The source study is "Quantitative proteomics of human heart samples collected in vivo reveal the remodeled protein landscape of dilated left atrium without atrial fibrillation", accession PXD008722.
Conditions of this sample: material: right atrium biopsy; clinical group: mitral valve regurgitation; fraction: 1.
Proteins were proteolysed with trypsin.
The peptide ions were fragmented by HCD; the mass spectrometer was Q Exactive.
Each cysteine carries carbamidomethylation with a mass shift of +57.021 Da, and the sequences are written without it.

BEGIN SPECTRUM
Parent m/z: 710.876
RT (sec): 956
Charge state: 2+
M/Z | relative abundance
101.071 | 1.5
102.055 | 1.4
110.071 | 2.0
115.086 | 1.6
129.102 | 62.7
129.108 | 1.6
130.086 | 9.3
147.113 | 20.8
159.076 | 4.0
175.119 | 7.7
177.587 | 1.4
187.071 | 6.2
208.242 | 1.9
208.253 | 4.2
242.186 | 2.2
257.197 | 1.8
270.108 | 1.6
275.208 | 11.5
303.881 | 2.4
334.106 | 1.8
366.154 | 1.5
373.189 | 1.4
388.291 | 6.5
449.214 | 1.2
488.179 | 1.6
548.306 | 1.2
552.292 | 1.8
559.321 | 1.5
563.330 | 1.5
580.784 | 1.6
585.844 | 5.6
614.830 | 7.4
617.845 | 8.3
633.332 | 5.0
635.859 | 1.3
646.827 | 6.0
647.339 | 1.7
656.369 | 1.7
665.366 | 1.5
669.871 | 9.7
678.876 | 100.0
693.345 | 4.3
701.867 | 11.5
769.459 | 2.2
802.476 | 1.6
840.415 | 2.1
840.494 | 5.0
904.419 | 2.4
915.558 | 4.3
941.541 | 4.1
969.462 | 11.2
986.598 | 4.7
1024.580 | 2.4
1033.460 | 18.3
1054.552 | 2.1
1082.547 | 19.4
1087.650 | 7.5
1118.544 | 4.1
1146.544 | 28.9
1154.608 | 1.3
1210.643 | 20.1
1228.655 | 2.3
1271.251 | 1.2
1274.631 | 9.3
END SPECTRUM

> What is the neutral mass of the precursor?
The value is 1419.737 Da, the product of (m/z − 1.00728) and 2.

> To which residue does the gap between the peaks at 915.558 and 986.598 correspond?
It works out to 71.040, which fits alanine (A) (residue mass 71.037).

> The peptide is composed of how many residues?
Number of residues: 12.

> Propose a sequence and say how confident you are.
GEM[Oxidation]TALREELKK
Match probability: 99%
Also possible: none close

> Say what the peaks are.
147.113: y1; 275.208: y2; 388.291: y3; 802.476: y6; 915.558: y7; 986.598: y8; 1087.650: y9; 617.845: y10++; 187.071: b2; 334.106: b3; 904.419: b8; 1033.460: b9; 1146.544: b10; 1274.631: b11; 129.102: y1-H2O; 130.086: y1-NH3; 257.197: y2-H2O; 585.844: y10-CH4SO++; 270.108: b3-CH4SO; 488.179: b5-H2O; 840.415: b8-CH4SO; 969.462: b9-CH4SO; 1082.547: b10-CH4SO; 1210.643: b11-CH4SO; 159.076: a2; 1118.544: a10; 678.876: p-CH4SO++; 701.867: p-H2O++; 102.055: imm(E)